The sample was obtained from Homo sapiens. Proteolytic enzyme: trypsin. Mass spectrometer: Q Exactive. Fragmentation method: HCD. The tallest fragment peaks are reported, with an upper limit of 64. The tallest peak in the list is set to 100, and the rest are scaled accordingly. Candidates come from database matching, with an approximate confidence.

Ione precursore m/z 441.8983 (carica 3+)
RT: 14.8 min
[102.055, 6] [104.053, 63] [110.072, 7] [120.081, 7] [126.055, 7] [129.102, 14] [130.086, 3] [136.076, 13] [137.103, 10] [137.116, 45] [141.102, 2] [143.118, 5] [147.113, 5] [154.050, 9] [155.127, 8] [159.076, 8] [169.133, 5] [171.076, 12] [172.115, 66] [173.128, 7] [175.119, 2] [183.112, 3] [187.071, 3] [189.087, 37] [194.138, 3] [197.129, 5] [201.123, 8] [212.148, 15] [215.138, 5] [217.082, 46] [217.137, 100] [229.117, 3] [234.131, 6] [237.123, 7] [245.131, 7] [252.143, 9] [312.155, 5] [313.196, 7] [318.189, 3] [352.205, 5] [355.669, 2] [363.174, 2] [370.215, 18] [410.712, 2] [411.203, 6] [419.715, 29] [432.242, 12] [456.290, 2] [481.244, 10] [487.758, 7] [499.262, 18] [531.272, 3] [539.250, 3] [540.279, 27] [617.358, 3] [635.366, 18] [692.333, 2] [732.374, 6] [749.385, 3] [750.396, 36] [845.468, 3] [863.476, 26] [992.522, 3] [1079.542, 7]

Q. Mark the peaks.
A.
| m/z | ion |
|---|---|
| 155.127 | y1 +K[Label:13C(6)15N(2)] |
| 212.148 | y2 +G |
| 313.196 | y3 +T |
| 370.215 | y4 +G |
| 499.262 | y5 +E |
| 635.366 | y6 +K[Label:13C(6)15N(2)] |
| 318.189 | y6++ |
| 750.396 | y7 +D |
| 863.476 | y8 +I |
| 432.242 | y8++ |
| 992.522 | y9 +E |
| 1079.542 | y10 +S |
| 540.279 | y10++ |
| 245.131 | b2 +MI |
| 137.116 | y1-H2O |
| 194.138 | y2-H2O |
| 352.205 | y4-H2O |
| 481.244 | y5-H2O |
| 617.358 | y6-H2O |
| 732.374 | y7-H2O |
| 845.468 | y8-H2O |
| 487.758 | y9-H2O++ |
| 531.272 | y10-H2O++ |
| 217.137 | a2 |
| 159.076 | int GT |
| 173.128 | int IS-CO |
| 183.112 | int IS-H2O |
| 187.071 | int EG |
| 189.087 | int SE-CO |
| 201.123 | int IS |
| 217.082 | int SE |
| 229.117 | int ID |
| 252.143 | int DK[Label:13C(6)15N(2)] |
| 102.055 | E immonium |
| 104.053 | M immonium |

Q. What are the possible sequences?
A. MISEIDK[Label:13C(6)15N(2)]EGTGK[Label:13C(6)15N(2)]
Est. probability: 99%